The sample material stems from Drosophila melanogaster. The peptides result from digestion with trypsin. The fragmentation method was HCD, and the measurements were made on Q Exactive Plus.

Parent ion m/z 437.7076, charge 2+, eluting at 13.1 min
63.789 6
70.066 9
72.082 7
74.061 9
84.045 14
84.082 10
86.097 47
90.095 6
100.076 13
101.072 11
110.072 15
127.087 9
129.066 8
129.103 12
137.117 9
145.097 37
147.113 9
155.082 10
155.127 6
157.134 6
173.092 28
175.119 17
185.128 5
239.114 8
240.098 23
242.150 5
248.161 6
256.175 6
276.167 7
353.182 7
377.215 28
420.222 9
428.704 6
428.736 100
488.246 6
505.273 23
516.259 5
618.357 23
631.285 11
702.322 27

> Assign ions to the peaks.
  155.127 y1 +K(+8)
  256.175 y2 +T
  516.259 y4 +EM
  631.285 y5 +D
  702.322 y6 +A
  173.092 b2 +AT
  137.117 y1-H2O
  155.082 b2-H2O
  145.097 a2
  428.704 precursor-H2O^2
  74.061 immonium T
  84.045 immonium E-H2O

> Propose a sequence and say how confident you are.
ATADEMTK(+8), probability 0.99